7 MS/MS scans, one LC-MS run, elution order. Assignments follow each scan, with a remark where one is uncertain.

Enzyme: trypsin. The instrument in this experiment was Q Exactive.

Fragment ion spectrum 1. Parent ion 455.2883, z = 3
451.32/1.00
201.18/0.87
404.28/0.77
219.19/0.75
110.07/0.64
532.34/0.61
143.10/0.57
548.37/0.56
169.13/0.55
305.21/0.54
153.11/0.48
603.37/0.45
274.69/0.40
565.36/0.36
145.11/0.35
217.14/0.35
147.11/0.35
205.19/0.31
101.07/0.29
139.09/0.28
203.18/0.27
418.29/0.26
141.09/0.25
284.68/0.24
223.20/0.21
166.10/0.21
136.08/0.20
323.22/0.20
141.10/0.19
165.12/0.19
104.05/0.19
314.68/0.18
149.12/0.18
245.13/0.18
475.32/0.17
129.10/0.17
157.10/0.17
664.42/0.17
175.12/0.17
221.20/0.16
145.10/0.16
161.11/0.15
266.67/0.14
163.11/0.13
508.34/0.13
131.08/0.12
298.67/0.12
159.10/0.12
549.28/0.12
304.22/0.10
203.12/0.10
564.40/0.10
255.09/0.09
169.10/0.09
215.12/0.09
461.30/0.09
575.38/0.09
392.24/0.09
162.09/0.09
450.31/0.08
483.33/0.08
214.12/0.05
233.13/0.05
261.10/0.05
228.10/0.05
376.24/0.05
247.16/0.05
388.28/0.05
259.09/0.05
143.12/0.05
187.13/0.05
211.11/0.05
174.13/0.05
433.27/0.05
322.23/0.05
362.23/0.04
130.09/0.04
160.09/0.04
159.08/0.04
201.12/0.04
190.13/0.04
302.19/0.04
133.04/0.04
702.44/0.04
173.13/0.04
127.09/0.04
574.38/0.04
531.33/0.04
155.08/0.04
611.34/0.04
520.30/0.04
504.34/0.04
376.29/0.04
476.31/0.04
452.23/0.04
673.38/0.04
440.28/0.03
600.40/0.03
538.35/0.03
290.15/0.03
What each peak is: 451.32 y1+, 548.37 y2+, 274.69 y2++, 404.28 b1+, 532.34 b2+, 603.37 b3+, 702.44 b4+, 376.29 a1+, 504.34 a2+, 575.38 a3+, 101.07 imm. Q, 305.21 tag ion
Sequences that fit: {"[+304.2054]-VQAVNPK[+304.2054]": "likely, 80%"}

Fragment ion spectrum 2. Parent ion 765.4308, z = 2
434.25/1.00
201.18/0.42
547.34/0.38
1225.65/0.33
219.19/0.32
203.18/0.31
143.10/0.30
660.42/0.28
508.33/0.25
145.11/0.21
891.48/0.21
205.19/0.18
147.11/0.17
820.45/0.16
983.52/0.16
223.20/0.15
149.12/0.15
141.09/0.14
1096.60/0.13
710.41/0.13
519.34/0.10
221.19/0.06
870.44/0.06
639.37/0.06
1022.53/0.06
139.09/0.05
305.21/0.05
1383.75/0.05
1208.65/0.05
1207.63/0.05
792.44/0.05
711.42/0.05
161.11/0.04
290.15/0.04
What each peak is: nothing assigned
Sequences that fit: none found

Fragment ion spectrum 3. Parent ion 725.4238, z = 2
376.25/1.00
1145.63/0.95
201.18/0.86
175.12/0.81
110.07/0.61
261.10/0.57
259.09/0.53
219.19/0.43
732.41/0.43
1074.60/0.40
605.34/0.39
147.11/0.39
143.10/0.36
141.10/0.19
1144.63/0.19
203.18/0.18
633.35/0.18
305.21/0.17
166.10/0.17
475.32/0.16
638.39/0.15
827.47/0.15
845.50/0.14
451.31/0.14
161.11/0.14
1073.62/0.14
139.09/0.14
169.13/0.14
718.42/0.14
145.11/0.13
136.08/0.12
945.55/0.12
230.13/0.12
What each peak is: 175.12 y1+, 605.34 y5+, 718.42 y6+, 945.55 y8+, 1074.60 y9+, 376.25 b1+, 633.35 b3+, 732.41 b4+, 845.50 b5+
Sequences that fit: {"[+304.2054]-AEQVIPVSFR": "likely, 80%"}

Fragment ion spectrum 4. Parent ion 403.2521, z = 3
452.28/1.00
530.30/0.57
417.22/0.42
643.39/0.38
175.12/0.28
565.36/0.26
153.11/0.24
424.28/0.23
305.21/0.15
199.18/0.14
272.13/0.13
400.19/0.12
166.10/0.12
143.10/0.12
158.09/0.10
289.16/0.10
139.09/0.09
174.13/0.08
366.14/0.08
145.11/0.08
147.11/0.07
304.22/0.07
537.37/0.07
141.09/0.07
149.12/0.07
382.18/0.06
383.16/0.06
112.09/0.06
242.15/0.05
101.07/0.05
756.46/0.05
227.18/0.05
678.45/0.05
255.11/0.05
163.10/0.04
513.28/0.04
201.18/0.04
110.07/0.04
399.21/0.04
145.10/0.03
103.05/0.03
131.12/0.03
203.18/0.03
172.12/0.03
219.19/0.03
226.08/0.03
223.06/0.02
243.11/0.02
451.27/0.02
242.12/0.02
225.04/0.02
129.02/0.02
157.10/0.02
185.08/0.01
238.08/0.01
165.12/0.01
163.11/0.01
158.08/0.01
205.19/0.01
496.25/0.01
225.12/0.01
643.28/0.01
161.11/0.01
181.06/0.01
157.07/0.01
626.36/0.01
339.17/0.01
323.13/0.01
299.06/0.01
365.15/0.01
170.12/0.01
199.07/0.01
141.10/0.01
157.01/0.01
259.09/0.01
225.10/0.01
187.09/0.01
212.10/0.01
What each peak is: 175.12 y1+, 289.16 y2+, 417.22 y3+, 530.30 y4+, 643.39 y5+, 756.46 y6+, 452.28 b1+, 565.36 b2+, 678.45 b3+, 158.09 y1-NH3+, 272.13 y2-NH3+, 399.21 y3-H2O+, 400.19 y3-NH3+, 513.28 y4-NH3+, 626.36 y5-NH3+, 424.28 a1+, 537.37 a2+, 199.18 int IL-CO, 227.18 int IL, 242.15 int IQ, 243.11 int QN, 101.07 imm. Q, 112.09 imm. R-NH3
Sequences that fit: {"[+304.2054]-FILIQNR": "probable, 95%"}
Mass error: -3.9 ppm

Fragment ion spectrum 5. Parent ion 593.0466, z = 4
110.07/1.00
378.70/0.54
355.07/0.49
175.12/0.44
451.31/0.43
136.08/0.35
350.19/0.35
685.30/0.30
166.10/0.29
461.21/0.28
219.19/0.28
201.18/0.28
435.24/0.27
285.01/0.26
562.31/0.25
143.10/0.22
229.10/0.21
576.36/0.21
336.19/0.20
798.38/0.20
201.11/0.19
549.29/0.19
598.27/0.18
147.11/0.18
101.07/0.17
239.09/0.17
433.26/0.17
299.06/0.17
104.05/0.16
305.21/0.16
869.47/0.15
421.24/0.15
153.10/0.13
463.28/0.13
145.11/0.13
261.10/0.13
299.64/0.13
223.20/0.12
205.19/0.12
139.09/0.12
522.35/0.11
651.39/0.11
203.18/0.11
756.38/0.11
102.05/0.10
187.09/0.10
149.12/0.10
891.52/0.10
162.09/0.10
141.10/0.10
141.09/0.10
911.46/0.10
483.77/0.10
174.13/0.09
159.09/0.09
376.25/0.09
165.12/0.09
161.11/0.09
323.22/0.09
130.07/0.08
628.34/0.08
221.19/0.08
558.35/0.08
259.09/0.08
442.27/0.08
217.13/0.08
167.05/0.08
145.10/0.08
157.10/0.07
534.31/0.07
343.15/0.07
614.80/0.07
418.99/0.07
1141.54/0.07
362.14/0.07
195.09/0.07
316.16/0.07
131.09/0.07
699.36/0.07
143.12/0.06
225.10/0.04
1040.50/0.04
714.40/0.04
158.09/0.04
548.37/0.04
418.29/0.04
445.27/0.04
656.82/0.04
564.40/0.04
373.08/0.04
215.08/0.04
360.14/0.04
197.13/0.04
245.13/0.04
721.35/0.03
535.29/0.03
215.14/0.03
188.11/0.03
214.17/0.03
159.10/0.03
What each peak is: nothing assigned
Sequences that fit: no peptide assigned

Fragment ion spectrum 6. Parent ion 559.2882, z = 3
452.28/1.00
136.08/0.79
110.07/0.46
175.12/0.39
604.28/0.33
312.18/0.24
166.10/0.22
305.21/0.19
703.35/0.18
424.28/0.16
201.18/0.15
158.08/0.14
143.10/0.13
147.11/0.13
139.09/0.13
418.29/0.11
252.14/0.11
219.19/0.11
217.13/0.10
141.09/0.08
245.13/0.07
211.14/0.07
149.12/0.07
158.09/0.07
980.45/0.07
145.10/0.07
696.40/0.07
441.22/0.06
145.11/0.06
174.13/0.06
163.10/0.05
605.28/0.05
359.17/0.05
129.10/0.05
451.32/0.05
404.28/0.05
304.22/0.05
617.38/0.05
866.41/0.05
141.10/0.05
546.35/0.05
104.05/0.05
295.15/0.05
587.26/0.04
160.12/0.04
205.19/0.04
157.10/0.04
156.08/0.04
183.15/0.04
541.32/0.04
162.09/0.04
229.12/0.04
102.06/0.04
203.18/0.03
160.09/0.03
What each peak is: 175.12 y1+, 312.18 y2+, 441.22 y3+, 604.28 y4+, 703.35 y5+, 866.41 y6+, 980.45 y7+, 452.28 b1+, 696.40 b3+, 158.09 y1-NH3+, 295.15 y2-NH3+, 587.26 y4-NH3+, 424.28 a1+, 217.13 int PF-CO, 245.13 int PF, 359.17 int PFN, 102.06 imm. E, 110.07 imm. H, 136.08 imm. Y
Sequences that fit: {"[+304.2054]-FPFNYVYEHR": "confident, 99%"}
Mass error: -2.0 ppm

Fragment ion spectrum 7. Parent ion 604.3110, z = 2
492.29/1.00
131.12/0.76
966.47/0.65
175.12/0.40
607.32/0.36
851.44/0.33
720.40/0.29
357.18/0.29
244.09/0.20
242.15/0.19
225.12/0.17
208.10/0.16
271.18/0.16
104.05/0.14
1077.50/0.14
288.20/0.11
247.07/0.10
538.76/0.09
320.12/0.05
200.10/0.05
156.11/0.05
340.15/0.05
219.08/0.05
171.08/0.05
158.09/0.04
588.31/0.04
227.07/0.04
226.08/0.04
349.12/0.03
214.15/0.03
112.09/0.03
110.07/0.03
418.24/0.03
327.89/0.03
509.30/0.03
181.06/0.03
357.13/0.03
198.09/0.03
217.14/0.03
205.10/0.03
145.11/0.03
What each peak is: nothing assigned
Sequences that fit: none found